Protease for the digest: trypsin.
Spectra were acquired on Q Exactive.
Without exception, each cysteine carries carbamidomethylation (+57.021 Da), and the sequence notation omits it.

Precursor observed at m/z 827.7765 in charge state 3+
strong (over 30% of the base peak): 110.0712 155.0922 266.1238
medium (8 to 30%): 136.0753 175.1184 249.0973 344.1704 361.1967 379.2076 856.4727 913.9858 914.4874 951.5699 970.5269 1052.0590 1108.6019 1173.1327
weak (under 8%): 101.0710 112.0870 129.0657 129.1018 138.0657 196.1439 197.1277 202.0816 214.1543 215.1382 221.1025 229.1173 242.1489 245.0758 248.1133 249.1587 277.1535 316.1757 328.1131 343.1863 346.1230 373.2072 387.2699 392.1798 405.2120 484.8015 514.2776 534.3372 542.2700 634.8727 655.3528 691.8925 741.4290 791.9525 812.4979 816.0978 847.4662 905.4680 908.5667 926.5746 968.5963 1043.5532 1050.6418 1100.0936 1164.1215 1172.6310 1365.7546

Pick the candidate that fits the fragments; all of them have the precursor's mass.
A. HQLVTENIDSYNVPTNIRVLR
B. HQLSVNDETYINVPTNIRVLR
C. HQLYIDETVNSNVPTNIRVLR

C, which is HQLYIDETVNSNVPTNIRVLR.

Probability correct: 99%
What each peak is:
101.07: imm Q
110.07: imm H
112.09: imm R-NH3
136.08: imm Y
175.12: y1
197.13: VP internal
202.08: NS internal
214.15: QL-CO internal
229.12: ID internal
242.15: QL internal
245.08: DE internal
248.11: b2-H2O
249.10: b2-NH3
249.16: LY-CO internal
266.12: b2
277.15: LY internal
328.11: DET-H2O internal
346.12: DET internal
361.20: b3-H2O
379.21: b3
387.27: y3
392.18: YID internal
405.21: QLY internal
484.80: y8++
514.28: a4
534.34: y9++
542.27: b4
634.87: y11++
655.35: b5
691.89: y12++
741.43: y13++
791.95: y14++
847.47: y15-H2O++
856.47: y15++
905.47: y16-NH3++
913.99: y16++
914.49: y16++ M+1
951.57: y8-NH3
968.60: y8
970.53: y17++
1043.55: y18-NH3++
1050.64: y9-NH3
1052.06: y18++
1100.09: y19-NH3++
1108.60: y19++
1164.12: y20-NH3++
1172.63: y20++
1173.13: y20++ M+1
1365.75: y12-NH3